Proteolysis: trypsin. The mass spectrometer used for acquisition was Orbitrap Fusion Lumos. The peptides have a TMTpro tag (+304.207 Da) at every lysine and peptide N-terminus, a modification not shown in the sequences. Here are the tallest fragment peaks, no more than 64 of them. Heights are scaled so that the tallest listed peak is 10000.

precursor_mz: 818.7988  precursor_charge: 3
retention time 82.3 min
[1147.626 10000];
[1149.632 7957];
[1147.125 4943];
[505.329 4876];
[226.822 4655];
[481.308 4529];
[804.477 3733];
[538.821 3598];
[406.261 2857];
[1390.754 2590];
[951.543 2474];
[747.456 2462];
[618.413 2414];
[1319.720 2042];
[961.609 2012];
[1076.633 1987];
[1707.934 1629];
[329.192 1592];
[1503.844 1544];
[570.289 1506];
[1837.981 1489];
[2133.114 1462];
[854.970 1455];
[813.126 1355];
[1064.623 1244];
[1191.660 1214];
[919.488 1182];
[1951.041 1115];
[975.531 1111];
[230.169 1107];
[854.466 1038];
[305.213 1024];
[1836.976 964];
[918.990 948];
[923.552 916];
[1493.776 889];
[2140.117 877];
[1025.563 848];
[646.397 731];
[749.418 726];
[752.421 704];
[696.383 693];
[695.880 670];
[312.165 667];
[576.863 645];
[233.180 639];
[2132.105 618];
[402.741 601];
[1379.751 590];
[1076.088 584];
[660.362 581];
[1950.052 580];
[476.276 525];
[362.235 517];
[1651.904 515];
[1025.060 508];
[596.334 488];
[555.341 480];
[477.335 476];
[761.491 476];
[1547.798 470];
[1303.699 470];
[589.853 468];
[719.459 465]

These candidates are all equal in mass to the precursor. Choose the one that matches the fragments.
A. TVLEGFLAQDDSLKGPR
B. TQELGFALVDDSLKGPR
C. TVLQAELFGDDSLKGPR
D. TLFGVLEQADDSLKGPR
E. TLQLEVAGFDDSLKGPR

TVLEGFLAQDDSLKGPR, choice A.

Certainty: secure
Fragment ions:
ion	m/z
y3	329.19
y4	761.49
y6	961.61
y6^2+	481.31
y7	1076.63
y7^2+	538.82
y8	1191.66
y8^2+	596.33
y9	1319.72
y9^2+	660.36
y10	1390.75
y10^2+	695.88
y11	1503.84
y11^2+	752.42
y13	1707.93
y13^2+	854.47
y14	1836.98
y14^2+	918.99
y15	1950.05
y15^2+	975.53
y16^2+	1025.06
b1	406.26
b2	505.33
b3	618.41
b4	747.46
b5	804.48
b6	951.54
b7	1064.62
b11	1493.78
y3-NH3	312.17
a2	477.34
a4	719.46
a6	923.55
precursor-NH3^3+	813.13
tag ion	305.21
y10^2+ 13C	696.38
y13^2+ 13C	854.97
y14^2+ 13C	919.49
y16^2+ 13C	1025.56
y14 13C	1837.98
y15 13C	1951.04